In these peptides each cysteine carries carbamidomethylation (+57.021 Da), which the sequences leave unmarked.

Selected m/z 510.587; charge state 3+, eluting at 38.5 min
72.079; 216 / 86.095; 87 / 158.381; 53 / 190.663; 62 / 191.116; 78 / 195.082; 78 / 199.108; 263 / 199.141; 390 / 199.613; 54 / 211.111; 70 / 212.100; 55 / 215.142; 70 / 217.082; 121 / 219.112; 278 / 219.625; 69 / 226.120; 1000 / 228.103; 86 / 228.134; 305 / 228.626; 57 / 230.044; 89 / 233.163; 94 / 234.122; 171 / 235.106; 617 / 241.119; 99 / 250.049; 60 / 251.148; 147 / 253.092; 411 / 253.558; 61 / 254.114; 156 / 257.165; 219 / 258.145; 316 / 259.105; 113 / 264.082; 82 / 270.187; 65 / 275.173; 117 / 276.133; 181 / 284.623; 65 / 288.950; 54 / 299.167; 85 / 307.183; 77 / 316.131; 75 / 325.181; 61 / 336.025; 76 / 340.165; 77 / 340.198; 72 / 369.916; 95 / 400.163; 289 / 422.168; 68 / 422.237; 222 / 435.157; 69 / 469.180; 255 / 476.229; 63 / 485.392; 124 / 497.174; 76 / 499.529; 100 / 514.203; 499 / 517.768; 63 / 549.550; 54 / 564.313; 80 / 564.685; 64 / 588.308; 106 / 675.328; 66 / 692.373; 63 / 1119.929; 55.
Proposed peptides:
- HDFNPQVQAAFQK, high
Modified residues: none
Monoisotopic mass: 1528.7423 Da
Share of listed intensity explained: 24%
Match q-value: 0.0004
Termini: one end was not made by the enzyme
Order not fixed by the main ion series: H1-D2, P5-V7, Q12-K13
Fragment ions: {"72.079": "immonium V", "253.092": "b_2", "258.145": "y_2-NH3", "275.173": "y_2", "400.163": "b_3", "422.237": "y_3", "497.174": "b_4-NH3", "514.203": "b_4", "564.313": "y_5", "692.373": "y_6"}

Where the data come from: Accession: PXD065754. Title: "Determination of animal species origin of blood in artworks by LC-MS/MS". Sample details: extract: tryptic peptide digest. Protease: trypsin. Acquisition instrument: timsTOF HT.